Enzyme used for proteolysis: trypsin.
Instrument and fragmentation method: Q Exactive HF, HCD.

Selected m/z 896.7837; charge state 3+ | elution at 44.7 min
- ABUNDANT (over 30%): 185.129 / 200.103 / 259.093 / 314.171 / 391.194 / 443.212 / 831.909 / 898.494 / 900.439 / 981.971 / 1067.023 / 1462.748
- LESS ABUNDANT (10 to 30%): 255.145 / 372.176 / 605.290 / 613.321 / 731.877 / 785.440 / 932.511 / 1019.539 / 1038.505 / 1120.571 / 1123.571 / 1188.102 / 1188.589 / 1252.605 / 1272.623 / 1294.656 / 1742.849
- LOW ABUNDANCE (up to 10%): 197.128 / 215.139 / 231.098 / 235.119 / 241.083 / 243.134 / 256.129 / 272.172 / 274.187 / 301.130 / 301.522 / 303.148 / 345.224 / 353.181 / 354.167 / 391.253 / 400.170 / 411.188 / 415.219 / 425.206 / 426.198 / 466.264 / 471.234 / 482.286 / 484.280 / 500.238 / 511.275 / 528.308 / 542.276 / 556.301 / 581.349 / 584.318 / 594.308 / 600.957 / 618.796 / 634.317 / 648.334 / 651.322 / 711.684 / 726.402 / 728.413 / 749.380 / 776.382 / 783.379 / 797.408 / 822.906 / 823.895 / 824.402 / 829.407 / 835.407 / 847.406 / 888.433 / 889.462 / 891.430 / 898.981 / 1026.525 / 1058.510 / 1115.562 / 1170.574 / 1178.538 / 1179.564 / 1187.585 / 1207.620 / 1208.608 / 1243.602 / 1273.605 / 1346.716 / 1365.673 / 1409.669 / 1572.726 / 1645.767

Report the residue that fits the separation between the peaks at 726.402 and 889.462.
With a residue mass of 163.063, tyrosine (Y) matches the gap of 163.060.

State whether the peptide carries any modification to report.
No.

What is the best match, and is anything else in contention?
{"AIEEIGLYHPTYNPSRIEVDSER": "very strong, 99%"}

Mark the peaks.
185.129,b2
215.139,int. IE-CO
231.098,int. EE-CO
235.119,int. HP
241.083,int. EE-H2O
243.134,int. IE
259.093,int. EE
301.130,int. YH
303.148,y5^2
314.171,b3
354.167,int. IEE-H2O
372.176,int. IEE
391.194,y3
415.219,a4
425.206,b4-H2O
443.212,b4
471.234,int. GLYH
556.301,b5
594.308,y10^2
605.290,y5
613.321,b6
651.322,y11^2
726.402,b7
783.379,y13^2
822.906,y14-H2O^2
829.407,y7-H2O
831.909,y14^2
835.407,y21^3
847.406,y7
889.462,b8
891.430,y15-H2O^2
900.439,y15^2
981.971,y16^2
1026.525,b9
1038.505,y17^2
1058.510,y18-NH3^2
1067.023,y18^2
1123.571,b10
1170.574,y10-NH3
1179.564,y20-NH3^2
1187.585,y10
1188.102,y20^2
1243.602,y21-H2O^2
1252.605,y21^2
1645.767,y14-NH3